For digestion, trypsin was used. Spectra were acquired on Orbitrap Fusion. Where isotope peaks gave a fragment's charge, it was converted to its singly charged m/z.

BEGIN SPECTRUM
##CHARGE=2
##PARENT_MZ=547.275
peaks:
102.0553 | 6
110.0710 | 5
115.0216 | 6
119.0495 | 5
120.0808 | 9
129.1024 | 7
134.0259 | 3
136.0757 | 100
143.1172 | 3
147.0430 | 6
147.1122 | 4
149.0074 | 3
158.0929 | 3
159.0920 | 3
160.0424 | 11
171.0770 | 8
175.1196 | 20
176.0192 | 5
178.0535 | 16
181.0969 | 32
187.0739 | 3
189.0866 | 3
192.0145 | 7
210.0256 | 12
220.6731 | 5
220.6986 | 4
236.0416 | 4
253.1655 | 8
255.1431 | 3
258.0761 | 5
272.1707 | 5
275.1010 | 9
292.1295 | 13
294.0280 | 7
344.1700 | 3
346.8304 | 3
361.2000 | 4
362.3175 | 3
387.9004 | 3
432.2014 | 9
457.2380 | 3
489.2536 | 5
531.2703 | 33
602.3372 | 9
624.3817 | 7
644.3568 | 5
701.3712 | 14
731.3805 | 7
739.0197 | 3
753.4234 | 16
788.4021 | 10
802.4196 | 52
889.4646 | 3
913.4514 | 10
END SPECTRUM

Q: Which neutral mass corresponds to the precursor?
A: Take the m/z, subtract 1.00728, multiply what remains by 2, and you get 1092.535 Da.

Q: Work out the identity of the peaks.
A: [(175.1196, "y_1"), (361.2000, "y_2"), (489.2536, "y_3"), (602.3372, "y_4"), (731.3805, "y_5"), (802.4196, "y_6"), (292.1295, "b_2"), (158.0929, "y_1-NH3"), (344.1700, "y_2-NH3"), (913.4514, "y_7-NH3"), (457.2380, "y_7-NH3²⁺"), (275.1010, "b_2-NH3"), (102.0553, "imm(E)"), (136.0757, "imm(Y)"), (159.0920, "imm(W)")]

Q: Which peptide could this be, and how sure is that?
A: YQAELQWR - 99%

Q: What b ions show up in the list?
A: b2.

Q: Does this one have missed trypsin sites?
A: No site was missed.

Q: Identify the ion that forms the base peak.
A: m/z: 136.0757 | Ion: imm(Y) | Description: the immonium ion of tyrosine

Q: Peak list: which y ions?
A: y1, y2, y3, y4, y5 and y6.